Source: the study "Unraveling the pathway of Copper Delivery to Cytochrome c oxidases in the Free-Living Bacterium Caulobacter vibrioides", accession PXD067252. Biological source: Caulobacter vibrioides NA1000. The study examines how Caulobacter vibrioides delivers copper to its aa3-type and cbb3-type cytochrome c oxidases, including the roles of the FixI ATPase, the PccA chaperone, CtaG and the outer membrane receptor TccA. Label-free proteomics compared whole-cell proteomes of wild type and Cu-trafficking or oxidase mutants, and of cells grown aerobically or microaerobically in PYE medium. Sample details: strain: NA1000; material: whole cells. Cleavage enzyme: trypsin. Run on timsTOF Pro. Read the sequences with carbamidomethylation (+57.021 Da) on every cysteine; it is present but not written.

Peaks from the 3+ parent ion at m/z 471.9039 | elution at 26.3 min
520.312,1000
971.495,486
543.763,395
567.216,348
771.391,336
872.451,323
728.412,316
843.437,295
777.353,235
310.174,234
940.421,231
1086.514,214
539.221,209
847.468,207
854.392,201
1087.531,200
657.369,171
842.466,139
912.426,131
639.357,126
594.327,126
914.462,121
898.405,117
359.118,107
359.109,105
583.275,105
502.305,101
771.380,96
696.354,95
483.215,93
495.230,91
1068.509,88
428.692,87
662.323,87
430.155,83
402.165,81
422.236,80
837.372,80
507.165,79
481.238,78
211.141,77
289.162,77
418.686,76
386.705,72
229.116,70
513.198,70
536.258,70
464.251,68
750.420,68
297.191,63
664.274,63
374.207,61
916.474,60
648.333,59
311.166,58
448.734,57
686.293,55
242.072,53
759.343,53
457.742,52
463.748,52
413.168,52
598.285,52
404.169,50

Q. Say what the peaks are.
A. y2+ = 310.174, y4+ = 520.312, y5+ = 657.369, y6+ = 728.412, y7+ = 843.437, y8+ = 914.462, y8++ = 457.742, y9+ = 971.495, y10+ = 1086.514, y10++ = 543.763, b2+ = 229.116, b7+ = 686.293, y4-H2O+ = 502.305, y8-H2O++ = 448.734, y10-H2O+ = 1068.509, b5-NH3+ = 483.215, N[Deamidated]GAD internal = 359.118, PLY internal = 374.207

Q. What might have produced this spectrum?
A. IDVN[Deamidated]GADAHPLYK
Reliability: near certain

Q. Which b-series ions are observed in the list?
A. b2 and b7.